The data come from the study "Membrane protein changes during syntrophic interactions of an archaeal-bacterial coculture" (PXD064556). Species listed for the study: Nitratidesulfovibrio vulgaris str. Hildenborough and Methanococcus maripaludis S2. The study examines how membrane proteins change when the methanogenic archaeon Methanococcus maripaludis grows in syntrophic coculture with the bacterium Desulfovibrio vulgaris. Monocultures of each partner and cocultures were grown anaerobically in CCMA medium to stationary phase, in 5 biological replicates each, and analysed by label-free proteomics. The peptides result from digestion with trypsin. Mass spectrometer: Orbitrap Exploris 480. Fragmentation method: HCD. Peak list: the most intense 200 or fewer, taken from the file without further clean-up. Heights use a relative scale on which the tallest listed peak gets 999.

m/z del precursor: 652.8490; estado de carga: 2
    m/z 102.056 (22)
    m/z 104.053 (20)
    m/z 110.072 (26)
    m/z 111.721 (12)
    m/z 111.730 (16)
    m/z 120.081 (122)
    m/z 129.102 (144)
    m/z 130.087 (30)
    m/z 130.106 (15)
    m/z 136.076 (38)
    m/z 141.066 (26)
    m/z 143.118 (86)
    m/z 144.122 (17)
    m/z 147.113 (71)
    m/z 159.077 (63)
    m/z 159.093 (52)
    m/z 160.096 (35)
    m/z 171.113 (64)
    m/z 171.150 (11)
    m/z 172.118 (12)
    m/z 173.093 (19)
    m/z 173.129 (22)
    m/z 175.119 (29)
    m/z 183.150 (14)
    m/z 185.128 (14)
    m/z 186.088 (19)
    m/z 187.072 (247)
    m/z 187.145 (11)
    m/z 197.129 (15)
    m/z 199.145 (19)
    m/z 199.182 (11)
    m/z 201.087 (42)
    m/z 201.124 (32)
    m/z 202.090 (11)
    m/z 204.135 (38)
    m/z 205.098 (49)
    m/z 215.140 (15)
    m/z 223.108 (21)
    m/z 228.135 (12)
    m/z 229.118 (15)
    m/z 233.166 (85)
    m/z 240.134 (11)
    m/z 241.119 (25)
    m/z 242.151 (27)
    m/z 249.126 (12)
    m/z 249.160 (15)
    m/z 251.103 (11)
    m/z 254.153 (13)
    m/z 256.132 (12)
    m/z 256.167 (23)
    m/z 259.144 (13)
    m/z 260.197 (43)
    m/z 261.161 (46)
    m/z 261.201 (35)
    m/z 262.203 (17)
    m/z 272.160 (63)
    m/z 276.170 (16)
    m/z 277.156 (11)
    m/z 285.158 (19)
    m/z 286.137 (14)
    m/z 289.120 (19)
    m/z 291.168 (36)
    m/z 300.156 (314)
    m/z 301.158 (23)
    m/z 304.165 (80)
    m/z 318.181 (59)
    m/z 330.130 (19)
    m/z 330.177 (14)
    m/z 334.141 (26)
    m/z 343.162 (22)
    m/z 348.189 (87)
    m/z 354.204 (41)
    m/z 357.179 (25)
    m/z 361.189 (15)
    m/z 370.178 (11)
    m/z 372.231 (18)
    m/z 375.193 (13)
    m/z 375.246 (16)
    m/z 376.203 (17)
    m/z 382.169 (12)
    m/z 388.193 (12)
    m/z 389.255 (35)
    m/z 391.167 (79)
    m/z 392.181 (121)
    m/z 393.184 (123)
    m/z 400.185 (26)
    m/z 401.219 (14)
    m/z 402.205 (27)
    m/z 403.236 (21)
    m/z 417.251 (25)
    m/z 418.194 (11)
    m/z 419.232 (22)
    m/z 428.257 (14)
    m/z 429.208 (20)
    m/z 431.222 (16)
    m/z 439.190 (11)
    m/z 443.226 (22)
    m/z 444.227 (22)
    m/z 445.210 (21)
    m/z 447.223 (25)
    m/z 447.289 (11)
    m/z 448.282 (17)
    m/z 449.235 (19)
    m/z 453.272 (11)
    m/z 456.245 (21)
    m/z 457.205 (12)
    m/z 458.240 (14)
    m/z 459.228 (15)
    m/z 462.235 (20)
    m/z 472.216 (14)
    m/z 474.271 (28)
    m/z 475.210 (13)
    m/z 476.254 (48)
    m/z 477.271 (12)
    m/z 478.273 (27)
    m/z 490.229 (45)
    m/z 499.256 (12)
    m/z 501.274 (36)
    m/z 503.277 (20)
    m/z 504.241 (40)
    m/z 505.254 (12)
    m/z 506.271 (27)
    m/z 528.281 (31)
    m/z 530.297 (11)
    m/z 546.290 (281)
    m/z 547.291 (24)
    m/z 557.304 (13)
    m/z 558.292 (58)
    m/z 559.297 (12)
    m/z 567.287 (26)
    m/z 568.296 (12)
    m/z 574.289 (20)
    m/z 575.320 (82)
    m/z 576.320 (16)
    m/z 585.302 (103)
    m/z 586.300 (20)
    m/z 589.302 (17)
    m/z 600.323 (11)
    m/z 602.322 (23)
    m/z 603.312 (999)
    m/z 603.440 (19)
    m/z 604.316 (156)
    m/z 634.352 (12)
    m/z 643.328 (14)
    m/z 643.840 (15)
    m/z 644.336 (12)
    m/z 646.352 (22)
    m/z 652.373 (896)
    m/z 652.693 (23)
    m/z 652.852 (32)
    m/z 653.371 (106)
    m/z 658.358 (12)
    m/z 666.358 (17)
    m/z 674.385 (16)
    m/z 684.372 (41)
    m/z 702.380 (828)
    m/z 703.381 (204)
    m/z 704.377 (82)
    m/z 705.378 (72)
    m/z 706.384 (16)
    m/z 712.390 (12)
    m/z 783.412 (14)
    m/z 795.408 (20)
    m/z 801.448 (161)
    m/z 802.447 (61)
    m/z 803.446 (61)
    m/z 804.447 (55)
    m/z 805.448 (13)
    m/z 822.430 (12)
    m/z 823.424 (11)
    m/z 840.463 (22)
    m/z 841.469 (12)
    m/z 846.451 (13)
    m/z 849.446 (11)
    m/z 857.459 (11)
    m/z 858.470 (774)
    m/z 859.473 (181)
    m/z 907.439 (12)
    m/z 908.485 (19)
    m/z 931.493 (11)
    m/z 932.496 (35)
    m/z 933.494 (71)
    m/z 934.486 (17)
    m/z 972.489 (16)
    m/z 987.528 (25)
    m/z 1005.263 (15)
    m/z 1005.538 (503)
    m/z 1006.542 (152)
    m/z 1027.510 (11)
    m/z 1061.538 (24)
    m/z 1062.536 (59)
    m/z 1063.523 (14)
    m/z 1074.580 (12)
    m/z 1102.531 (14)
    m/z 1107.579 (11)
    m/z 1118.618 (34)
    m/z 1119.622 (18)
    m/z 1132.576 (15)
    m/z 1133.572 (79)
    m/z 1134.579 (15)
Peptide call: GEIFGVVGPTGSGK
Confidence in the match: 99%
Chemical formula: C58H93N15O19
Precursor mass error: +4.8 ppm
Matched intensity: 62%
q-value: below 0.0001
Taxon: Methanococcus maripaludis
Stretches of unproven order: G1-E2
Annotated peaks: 102.056 -> imm(E); 120.081 -> imm(F); 129.102 -> y1-H2O; 130.087 -> y1-NH3; 130.106 -> y1-H2O isotope; 147.113 -> y1; 159.077 -> a2; 171.150 -> int(VV-CO); 187.072 -> b2; 199.145 -> int(VV); 204.135 -> y2; 205.098 -> int(FG); 233.166 -> int(IF-CO); 254.153 -> int(VGP); 256.167 -> int(GVV); 261.161 -> int(IF); 272.160 -> a3; 291.168 -> y3; 300.156 -> b3; 301.158 -> b3 isotope; 304.165 -> int(FGV); 318.181 -> int(IFG); 330.177 -> y4-H2O; 343.162 -> int(PTGS); 348.189 -> y4; 400.185 -> int(PTGSG); 403.236 -> int(FGVV); 417.251 -> int(IFGV); 419.232 -> a4; 431.222 -> y5-H2O; 447.223 -> b4; 449.235 -> y5; 476.254 -> a5; 503.277 -> y11 2+; 504.241 -> b5; 528.281 -> y6-H2O; 546.290 -> y6; 547.291 -> y6 isotope; 575.320 -> a6; 576.320 -> a6 isotope; 585.302 -> b6-H2O; 586.300 -> b6-H2O isotope; 603.312 -> b6; 604.316 -> b6 isotope; 643.840 -> p-H2O 2+; 644.336 -> p-H2O 2+ isotope; 674.385 -> a7; 684.372 -> b7-H2O; 702.380 -> b7; 703.381 -> b7 isotope; 801.448 -> y9; 802.447 -> y9 isotope; 803.446 -> y9 2nd isotope; 804.447 -> y9 3rd isotope; 840.463 -> y10-H2O; 841.469 -> y10-H2O isotope; 858.470 -> y10; 859.473 -> y10 isotope; 987.528 -> y11-H2O; 1005.538 -> y11; 1006.542 -> y11 isotope; 1118.618 -> y12; 1119.622 -> y12 isotope